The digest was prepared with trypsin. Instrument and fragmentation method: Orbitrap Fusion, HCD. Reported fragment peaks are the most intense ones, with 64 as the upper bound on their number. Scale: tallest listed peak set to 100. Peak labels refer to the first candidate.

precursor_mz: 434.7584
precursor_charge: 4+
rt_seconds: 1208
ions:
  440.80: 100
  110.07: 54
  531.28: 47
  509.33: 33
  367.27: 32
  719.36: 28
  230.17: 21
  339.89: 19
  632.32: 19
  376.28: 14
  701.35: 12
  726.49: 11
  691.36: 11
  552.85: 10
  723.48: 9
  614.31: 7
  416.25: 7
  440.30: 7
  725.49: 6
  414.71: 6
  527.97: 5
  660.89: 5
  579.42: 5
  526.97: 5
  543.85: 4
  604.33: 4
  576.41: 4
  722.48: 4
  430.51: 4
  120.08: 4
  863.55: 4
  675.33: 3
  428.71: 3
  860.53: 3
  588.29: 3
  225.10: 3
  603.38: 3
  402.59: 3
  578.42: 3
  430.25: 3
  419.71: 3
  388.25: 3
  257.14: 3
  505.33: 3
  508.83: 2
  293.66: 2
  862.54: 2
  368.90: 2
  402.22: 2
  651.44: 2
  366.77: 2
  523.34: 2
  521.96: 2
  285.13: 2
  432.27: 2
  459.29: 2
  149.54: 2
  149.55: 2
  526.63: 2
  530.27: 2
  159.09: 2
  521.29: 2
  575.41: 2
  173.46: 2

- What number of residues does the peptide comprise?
  Residue count: 8.

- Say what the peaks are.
    376.28 y1 +K(tmt)
  367.27 y2++ +K(tmt)
  440.80 y3++ +F
  509.33 y4++ +H
  339.89 y4+++
  552.85 y5++ +S
  368.90 y5+++
  603.38 y6++ +T
  402.59 y6+++
  660.89 y7++ +D
  416.25 b1 +(tmt)-W
  531.28 b2 +D
  632.32 b3 +T
  719.36 b4 +S
  428.71 b5++ +H
  543.85 y5-H2O++
  614.31 b3-H2O
  701.35 b4-H2O
  419.71 b5-H2O++
  388.25 a1
  604.33 a3
  691.36 a4
  430.25 parent-H2O++++
  225.10 int. SH
  257.14 int. HF-CO
  285.13 int. HF
  505.33 int. FK(tmt)
  110.07 imm(H)
  120.08 imm(F)
  159.09 imm(W)
  230.17 whole tag
  430.51 parent-H2O++++ 13C

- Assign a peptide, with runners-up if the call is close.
  (tmt)-WDTSHFK(tmt)K(tmt) - very strong, 99%